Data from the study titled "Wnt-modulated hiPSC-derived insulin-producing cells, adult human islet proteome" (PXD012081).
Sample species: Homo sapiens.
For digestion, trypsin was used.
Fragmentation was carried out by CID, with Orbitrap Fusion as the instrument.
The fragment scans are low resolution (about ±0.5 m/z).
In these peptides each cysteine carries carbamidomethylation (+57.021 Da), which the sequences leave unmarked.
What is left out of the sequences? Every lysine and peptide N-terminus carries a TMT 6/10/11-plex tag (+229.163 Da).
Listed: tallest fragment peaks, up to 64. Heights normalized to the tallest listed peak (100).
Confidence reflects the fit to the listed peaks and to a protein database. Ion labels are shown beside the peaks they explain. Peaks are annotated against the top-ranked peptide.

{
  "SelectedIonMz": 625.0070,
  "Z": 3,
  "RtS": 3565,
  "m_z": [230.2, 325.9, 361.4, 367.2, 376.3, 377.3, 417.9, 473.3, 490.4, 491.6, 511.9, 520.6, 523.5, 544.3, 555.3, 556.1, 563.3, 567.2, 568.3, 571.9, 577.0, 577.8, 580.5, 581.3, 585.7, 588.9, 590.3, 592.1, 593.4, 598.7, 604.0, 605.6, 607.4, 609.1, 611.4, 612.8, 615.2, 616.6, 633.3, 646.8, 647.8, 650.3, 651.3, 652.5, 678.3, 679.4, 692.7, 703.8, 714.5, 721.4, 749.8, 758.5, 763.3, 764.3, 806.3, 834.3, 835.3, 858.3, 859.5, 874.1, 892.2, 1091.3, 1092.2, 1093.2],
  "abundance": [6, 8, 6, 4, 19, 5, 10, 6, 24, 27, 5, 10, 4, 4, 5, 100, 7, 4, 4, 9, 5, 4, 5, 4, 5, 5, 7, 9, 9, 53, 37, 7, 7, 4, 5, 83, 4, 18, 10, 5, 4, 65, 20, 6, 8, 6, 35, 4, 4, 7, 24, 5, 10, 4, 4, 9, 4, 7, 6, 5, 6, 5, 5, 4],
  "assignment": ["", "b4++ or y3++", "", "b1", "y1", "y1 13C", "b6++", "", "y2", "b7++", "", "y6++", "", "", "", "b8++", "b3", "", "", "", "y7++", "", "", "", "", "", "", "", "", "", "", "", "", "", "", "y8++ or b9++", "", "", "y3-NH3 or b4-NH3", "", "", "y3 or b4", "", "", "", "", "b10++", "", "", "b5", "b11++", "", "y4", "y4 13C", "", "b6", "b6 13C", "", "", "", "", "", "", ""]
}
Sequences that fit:
* HPVSALM[Oxidation]EICNK [0.99]
Formula: C75[13C]8H139N19[15N]2O23S2
Theoretical neutral mass: 1872.0003 Da
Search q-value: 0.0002
From protein: Protein SON (SON, P18583)
Residues: 2371-2382
Organism: Homo sapiens
Neutral mass: 1871.999 Da